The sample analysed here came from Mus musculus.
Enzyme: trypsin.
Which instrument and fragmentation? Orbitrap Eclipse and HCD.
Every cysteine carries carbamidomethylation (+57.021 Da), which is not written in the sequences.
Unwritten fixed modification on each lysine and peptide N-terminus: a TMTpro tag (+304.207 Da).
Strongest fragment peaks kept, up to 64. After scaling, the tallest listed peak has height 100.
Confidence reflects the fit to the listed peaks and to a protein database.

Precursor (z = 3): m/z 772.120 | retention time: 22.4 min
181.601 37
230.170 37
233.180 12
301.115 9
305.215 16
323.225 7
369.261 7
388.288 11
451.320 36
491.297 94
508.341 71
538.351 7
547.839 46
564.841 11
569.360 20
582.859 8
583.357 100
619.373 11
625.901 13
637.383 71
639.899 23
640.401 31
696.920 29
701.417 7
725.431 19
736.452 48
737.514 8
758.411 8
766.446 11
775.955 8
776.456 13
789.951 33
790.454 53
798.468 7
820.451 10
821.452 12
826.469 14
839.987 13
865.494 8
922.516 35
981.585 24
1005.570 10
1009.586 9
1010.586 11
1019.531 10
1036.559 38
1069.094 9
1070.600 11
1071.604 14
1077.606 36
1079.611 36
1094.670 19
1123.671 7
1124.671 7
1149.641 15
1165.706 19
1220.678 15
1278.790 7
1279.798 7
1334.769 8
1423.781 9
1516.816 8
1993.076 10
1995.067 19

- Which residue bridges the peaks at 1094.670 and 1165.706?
  Difference 71.036, in line with alanine (A) (residue mass 71.037).

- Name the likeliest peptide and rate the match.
  - KEDIAINGEVEGK | 0.99

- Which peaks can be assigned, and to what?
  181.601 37 n/a
230.170 37 n/a
233.180 12 n/a
301.115 9 int(NGE)
305.215 16 tag ion
323.225 7 n/a
369.261 7 b1++
388.288 11 n/a
451.320 36 y1
491.297 94 b3++
508.341 71 y2
538.351 7 n/a
547.839 46 b4++
564.841 11 n/a
569.360 20 n/a
582.859 8 n/a
583.357 100 b5++
619.373 11 y3-H2O
625.901 13 n/a
637.383 71 y3
639.899 23 b6++
640.401 31 b6++ 13C
696.920 29 b7++
701.417 7 n/a
725.431 19 b8++
736.452 48 y4
737.514 8 b1
758.411 8 n/a
766.446 11 parent-NH3+++
775.955 8 n/a
776.456 13 n/a
789.951 33 b9++
790.454 53 b9++ 13C
798.468 7 n/a
820.451 10 n/a
821.452 12 n/a
826.469 14 n/a
839.987 13 n/a
865.494 8 y5
922.516 35 y6
981.585 24 b3
1005.570 10 n/a
1009.586 9 n/a
1010.586 11 n/a
1019.531 10 y7-NH3
1036.559 38 y7
1069.094 9 n/a
1070.600 11 n/a
1071.604 14 n/a
1077.606 36 n/a
1079.611 36 n/a
1094.670 19 b4
1123.671 7 n/a
1124.671 7 n/a
1149.641 15 y8
1165.706 19 b5
1220.678 15 y9
1278.790 7 b6
1279.798 7 b6 13C
1334.769 8 n/a
1423.781 9 n/a
1516.816 8 n/a
1993.076 10 n/a
1995.067 19 n/a

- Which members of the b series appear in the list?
  b1, b3, b4, b5, b6, b7, b8 and b9.